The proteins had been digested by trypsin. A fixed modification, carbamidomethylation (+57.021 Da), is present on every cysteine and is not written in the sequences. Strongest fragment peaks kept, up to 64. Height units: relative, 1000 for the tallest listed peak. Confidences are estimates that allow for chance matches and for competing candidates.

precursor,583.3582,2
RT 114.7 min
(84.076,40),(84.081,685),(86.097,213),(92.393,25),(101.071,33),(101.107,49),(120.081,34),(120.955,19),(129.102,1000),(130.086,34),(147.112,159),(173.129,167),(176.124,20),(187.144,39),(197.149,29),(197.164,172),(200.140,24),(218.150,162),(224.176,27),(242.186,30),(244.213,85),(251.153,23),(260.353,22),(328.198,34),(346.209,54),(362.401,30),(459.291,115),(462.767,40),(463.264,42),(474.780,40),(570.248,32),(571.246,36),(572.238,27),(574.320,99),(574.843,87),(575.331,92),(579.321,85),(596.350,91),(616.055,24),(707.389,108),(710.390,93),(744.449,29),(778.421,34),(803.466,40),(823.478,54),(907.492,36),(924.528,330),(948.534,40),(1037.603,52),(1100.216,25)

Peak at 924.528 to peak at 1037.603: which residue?
The spacing of 113.075 matches leucine or isoleucine (L/I), whose residue mass is 113.084.

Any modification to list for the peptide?
The answer is no.

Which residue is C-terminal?
K (lysine).

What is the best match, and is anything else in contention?
KITLNHLQAK
Confidence in the match: 0.99

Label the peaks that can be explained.
84.081 = immonium K-NH3, 86.097 = immonium L/I, 101.071 = immonium Q, 101.107 = a1, 129.102 = y1-H2O, 130.086 = y1-NH3, 147.112 = y1, 200.140 = y2-H2O, 218.150 = y2, 224.176 = b2-H2O, 242.186 = b2, 328.198 = y3-H2O, 346.209 = y3, 459.291 = y4, 462.767 = y8^2, 474.780 = b8^2, 574.843 = parent-NH3^2, 579.321 = y5-NH3, 596.350 = y5, 710.390 = y6, 803.466 = b7-NH3, 823.478 = y7, 907.492 = y8-NH3, 924.528 = y8, 1037.603 = y9